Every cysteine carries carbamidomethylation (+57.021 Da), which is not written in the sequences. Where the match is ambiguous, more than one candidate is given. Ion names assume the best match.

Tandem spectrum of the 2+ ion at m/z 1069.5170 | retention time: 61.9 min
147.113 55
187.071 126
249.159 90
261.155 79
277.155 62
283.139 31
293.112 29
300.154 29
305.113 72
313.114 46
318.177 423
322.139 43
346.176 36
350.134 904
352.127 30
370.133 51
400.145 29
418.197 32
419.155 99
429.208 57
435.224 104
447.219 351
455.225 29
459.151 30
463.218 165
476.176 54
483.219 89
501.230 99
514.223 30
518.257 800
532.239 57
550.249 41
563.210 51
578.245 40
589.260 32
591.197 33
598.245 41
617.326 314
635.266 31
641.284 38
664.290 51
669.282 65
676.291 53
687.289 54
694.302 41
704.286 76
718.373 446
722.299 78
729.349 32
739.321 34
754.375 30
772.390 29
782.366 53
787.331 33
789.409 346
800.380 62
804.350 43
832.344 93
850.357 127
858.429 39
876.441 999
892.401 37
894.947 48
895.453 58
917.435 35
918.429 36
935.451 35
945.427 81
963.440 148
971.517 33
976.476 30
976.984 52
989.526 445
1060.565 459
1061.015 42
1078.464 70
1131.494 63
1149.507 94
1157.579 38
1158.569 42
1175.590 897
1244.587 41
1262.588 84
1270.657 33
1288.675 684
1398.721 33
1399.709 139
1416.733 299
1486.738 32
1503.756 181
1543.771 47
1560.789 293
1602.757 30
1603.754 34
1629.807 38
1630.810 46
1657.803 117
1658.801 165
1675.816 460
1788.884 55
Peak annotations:
147.113	y1
261.155	y2
318.177	y3
447.219	y4
518.257	y5
617.326	y6
718.373	y7
789.409	y8
876.441	y9
989.526	y10
1060.565	y11
1175.590	y12
1288.675	y13
1416.733	y14
1503.756	y15
1560.789	y16
1675.816	y17
1788.884	y18
894.947	y18 2+
976.476	y19 2+
187.071	b2
350.134	b3
463.218	b4
578.245	b5
635.266	b6
722.299	b7
850.357	b8
963.440	b9
1078.464	b10
1149.507	b11
1262.588	b12
429.208	y4-H2O
501.230	y5-NH3
772.390	y8-NH3
858.429	y9-H2O
971.517	y10-H2O
1157.579	y12-H2O
1158.569	y12-NH3
1270.657	y13-H2O
1398.721	y14-H2O
1399.709	y14-NH3
1486.738	y15-NH3
1543.771	y16-NH3
1657.803	y17-H2O
704.286	b7-H2O
832.344	b8-H2O
945.427	b9-H2O
1131.494	b11-H2O
1244.587	b12-H2O
1602.757	b16-H2O
1603.754	b16-NH3
322.139	a3
435.224	a4
550.249	a5
694.302	a7
935.451	a9
249.159	internal-YL-CO
277.155	internal-YL
293.112	internal-EY
300.154	internal-LDA
895.453	y18 2+ 13C
976.984	y19 2+ 13C
1658.801	y17-H2O 13C
Candidates, best first: {"GEYLS[Formyl]GSQLDALSATVAEGNK": "90%"}
Mods: formylation on S5
Calculated mass: 2137.0175 Da
Precursor error: +0.9 ppm
Explained intensity: 87%
Cleavages seen: 19 of 20
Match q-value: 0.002
Protein: C-phycocyanin beta subunit (cpcB, Q54714)
Protein positions: 16-36
Taxon: Synechocystis sp.
Neutral mass: 2137.019 Da

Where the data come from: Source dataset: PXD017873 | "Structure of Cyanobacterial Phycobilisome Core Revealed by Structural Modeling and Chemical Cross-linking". Sample: Synechocystis sp. PCC 6803 substr. GT-S. Conditions of this sample: treatment: BS3 chemical cross-linking. The protease here was trypsin. Spectrometer: Q Exactive HF.